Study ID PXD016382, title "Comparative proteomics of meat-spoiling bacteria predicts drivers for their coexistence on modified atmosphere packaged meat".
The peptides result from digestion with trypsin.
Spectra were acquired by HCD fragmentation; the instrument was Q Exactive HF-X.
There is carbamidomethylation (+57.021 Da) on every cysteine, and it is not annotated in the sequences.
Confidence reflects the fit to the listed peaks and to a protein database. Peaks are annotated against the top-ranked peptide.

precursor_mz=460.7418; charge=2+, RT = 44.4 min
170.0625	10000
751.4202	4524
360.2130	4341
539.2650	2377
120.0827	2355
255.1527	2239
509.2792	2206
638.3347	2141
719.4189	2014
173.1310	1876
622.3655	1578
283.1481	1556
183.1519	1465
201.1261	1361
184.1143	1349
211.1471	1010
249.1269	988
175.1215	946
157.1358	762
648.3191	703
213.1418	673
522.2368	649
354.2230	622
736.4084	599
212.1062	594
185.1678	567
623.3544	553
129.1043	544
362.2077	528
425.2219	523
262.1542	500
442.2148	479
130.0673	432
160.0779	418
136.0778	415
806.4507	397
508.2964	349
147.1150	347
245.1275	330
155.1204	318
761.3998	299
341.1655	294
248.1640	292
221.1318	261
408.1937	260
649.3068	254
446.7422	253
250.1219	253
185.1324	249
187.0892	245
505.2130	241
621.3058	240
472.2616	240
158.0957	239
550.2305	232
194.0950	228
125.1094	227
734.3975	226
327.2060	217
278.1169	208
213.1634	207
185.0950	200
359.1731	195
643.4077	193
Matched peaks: -
Possible sequences: no reliable match
Measured neutral mass: 919.469 Da